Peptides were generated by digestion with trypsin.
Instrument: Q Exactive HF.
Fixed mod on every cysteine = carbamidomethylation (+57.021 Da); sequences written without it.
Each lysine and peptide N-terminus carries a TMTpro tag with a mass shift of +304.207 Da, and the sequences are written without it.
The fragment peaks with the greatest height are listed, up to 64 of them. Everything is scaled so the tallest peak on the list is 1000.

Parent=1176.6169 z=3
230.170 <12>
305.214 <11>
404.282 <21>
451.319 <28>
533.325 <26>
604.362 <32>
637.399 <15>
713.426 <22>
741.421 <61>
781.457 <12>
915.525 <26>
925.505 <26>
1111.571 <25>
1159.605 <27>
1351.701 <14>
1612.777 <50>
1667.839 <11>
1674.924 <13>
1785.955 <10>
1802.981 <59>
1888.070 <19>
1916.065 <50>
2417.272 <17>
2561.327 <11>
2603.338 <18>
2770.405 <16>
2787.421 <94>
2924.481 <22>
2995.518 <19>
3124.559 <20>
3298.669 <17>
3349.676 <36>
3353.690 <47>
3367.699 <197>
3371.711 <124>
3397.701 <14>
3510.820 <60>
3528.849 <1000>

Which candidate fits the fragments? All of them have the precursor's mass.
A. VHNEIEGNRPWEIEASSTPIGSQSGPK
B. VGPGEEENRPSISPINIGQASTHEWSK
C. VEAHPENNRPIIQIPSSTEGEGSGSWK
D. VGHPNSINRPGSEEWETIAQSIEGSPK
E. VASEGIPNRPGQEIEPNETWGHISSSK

Answer: C

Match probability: 99%
Matched peaks: intact tag (305.214) | b1 (404.282) | y1 (451.319) | b2 (533.325) | b3 (604.362) | y2 (637.399) | a4 (713.426) | b4 (741.421) | y4 (781.457) | y6 (925.505) | y8 (1111.571) | b9 (1351.701) | y13 (1612.777) | b12 (1674.924) | b13-NH3 (1785.955) | b13 (1802.981) | a14 (1888.070) | b14 (1916.065) | b19 (2417.272) | y21 (2561.327) | b21 (2603.338) | y23-NH3 (2770.405) | y23 (2787.421) | y24 (2924.481) | y25 (2995.518) | y26 (3124.559)